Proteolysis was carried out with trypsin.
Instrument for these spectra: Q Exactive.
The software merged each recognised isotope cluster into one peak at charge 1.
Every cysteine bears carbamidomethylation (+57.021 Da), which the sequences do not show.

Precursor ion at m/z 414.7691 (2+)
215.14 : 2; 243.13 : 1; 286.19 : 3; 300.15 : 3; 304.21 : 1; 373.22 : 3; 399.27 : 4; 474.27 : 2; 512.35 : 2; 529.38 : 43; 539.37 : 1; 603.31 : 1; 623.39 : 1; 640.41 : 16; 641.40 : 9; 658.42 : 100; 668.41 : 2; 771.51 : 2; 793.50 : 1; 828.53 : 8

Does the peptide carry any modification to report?
Negative.

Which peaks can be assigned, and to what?
658.42 = y5, 529.38 = y4, 640.41 = y5-H2O, 641.40 = y5-NH3, 828.53 = prec, 399.27 = y3-NH3, 300.15 = b3, 286.19 = y2-NH3, 512.35 = y4-NH3, 771.51 = y6

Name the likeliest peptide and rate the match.
GIEIIKR
Certainty: almost certain

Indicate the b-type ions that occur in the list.
b3.